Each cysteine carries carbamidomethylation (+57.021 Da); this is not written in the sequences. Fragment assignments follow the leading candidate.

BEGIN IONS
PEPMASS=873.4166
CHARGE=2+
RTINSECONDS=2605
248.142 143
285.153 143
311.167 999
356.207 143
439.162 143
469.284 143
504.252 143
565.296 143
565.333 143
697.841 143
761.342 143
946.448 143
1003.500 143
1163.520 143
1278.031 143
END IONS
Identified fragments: 356.207 b4; 469.284 b5; 565.296 b6-H2O; 946.448 y8; 1003.500 y9; 1163.520 b11
Top hit: AGLNLNCGSYLGDYTK
How sure: high
Mods: only the fixed ones
Formula: C75H116N20O26S
Precursor error: +5.5 ppm
Measured neutral mass: 1744.819 Da
Stretches of unproven order: A1-N4, N6-C7, S9-L11, G12-K16

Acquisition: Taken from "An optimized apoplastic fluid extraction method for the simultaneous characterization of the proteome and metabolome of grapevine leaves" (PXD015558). Source species: Vitis vinifera. The study optimises a vacuum-infiltration-centrifugation method to extract apoplastic fluid from grapevine leaves for simultaneous proteome and metabolome profiling. Two cultivars, Trincadeira and Regent, were sampled from clonal plants. Proteins were fractionated by 1D gel and digested in-gel. The peptides result from digestion with trypsin. Measurements were performed with TripleTOF 6600 as the instrument.